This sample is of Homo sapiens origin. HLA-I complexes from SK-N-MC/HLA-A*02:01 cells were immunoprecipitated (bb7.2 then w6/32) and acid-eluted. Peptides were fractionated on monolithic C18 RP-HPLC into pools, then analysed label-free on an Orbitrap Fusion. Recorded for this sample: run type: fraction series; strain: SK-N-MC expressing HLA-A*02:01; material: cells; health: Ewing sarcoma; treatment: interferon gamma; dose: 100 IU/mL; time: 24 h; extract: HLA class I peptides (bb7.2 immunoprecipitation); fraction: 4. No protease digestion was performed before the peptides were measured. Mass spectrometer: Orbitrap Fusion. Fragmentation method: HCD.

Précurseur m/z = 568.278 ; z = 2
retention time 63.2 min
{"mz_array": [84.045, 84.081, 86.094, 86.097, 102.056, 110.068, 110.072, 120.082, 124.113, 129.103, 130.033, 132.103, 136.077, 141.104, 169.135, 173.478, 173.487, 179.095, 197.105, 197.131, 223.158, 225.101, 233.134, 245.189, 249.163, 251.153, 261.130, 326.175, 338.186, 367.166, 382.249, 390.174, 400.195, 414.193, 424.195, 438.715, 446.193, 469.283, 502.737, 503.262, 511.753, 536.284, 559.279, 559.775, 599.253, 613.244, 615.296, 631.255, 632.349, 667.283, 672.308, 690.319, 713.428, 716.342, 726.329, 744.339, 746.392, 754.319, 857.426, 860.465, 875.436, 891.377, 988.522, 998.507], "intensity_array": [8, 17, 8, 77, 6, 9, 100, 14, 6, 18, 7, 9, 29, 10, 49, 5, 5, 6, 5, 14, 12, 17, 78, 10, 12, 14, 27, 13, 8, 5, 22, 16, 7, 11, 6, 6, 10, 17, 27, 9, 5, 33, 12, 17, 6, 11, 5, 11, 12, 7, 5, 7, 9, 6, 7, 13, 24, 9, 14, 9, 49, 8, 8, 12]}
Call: M(+15.99)LENYSHLI
Conf.: 50%
Not ruled out: M(+15.99)LENYSHLL (confidence 50%)
Fragment annotation (first sequence): 84.05 imm E-H2O, 86.10 imm L/I, 102.06 imm E, 110.07 imm H, 132.10 y1, 136.08 imm Y, 197.11 internal SH-CO, 197.13 b2-CH4SO, 223.16 internal HL-CO, 225.10 internal SH, 233.13 a2, 245.19 y2, 251.15 internal HL, 261.13 b2, 326.18 b3-CH4SO, 338.19 internal SHL, 382.25 y3, 390.17 b3, 446.19 b7 2+, 469.28 y4, 502.74 b8 2+, 536.28 prec-CH4SO 2+, 559.28 prec-H2O 2+, 559.78 prec-NH3 2+, 632.35 y5, 667.28 b5, 690.32 b6-CH4SO, 746.39 y6, 754.32 b6, 857.43 y7-H2O, 875.44 y7, 891.38 b7, 988.52 y8